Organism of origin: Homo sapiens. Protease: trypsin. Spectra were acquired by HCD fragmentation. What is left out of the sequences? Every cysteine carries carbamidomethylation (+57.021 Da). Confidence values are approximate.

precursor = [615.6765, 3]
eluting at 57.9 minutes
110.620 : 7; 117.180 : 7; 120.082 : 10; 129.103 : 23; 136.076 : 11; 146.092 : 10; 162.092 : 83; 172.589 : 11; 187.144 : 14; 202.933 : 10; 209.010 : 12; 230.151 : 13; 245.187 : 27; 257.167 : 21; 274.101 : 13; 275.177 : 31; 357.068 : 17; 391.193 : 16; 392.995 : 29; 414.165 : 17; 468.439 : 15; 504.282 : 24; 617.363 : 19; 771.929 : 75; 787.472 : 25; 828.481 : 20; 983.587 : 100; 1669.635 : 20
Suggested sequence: [Acetyl]-FLNDTTKPVGLLLSER - very likely, 90%
Monoisotopic mass: 1844.0044 Da; Protein match: BRCA2 and CDKN1A-interacting protein (BCCIP, Q9P287); Measured neutral mass: 1844.008 Da; Order not fixed by the main ion series: N3-K7, P8-V9, G10-L11, S14-R16
Fragment matches:
120.082  imm. F
162.092  a1
230.151  internal TK
275.177  a2
391.193  y3
504.282  y4
617.363  y5
771.929  y14++
787.472  y7
828.481  y15++
983.587  y9